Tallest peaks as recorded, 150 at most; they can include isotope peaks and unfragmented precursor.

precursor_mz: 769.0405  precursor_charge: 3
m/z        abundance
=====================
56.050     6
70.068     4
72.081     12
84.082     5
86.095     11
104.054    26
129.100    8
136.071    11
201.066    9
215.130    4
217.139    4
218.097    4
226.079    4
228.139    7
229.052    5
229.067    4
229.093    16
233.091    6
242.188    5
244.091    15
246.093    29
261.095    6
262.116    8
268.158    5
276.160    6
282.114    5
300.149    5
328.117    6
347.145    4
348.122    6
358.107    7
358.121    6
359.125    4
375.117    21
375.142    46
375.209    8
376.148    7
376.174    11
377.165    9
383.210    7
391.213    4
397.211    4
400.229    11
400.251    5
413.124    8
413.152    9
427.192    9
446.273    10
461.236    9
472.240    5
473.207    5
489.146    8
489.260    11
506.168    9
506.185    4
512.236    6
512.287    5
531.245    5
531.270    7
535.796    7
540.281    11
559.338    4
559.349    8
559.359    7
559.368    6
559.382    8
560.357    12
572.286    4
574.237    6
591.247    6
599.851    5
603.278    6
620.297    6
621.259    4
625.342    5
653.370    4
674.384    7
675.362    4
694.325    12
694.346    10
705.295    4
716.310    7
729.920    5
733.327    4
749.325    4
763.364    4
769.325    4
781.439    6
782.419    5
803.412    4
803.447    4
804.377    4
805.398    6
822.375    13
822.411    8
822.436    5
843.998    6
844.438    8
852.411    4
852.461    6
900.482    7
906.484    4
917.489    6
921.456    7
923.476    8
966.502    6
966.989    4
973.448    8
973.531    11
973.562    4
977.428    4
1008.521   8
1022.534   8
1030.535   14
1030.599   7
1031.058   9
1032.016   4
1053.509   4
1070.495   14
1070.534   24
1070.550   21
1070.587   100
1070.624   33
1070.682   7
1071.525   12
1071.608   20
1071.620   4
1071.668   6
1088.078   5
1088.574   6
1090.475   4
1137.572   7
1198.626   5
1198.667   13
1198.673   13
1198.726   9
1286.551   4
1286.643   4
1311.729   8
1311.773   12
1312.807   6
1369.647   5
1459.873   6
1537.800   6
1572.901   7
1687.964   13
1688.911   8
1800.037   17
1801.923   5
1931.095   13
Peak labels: 276.160 y2 +TR; 446.273 y4 +AV; 559.359 y5 +L; 674.384 y6 +D; 803.412 y7 +E; 973.531 y9 +GL; 1070.587 y10 +P; 535.796 y10++; 1198.673 y11 +K; 599.851 y11++; 1311.773 y12 +L; 729.920 y13++ +F; 1572.901 y14 +N; 843.998 y15++ +N; 1800.037 y16 +I; 900.482 y16++; 1931.095 y17 +M; 1030.535 y18++ +E; 246.093 b2 +MN; 375.142 b3 +E; 506.168 b4 +M; 733.327 b6 +IN; 215.130 y4-NH3++; 229.067 b2-NH3; 358.107 b3-NH3; 489.146 b4-NH3; 1090.475 b9-NH3; 921.456 b16-H2O++; 218.097 a2; 347.145 a3; 763.364 parent-NH3+++; 375.209 internal NFL; 397.211 internal PGLE; 512.236 internal PGLED; 70.068 P immonium; 72.081 V immonium; 84.082 K-NH3 immonium; 86.095 L/I immonium; 104.054 M immonium; 376.148 b3 isotope
Sequence: MNEMINNFLKPGLEDLAVTR (confidence 99%)
Elemental formula: C100H165N27O31S2
Share of listed intensity explained: 36%
Bond coverage: 15 of 19
Source protein: Methionine--tRNA ligase (metG, A5VI06)
Measured neutral mass: 2304.100 Da

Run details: The study characterizes membrane vesicles shed by Lactobacillus species and compares the protein content of purified vesicles with that of the producing cell pellets. Vesicles and pellets were harvested at 60 h from anaerobic MRS cultures in biological triplicate and analysed by shotgun proteomics. Sample details: organism: Lactobacillus reuteri; strain: ATCC 23272; material: cell pellet; time: 60 h growth; medium: MRS broth, anaerobic. Proteins were subjected to digestion with trypsin. Spectra were acquired on TripleTOF 5600.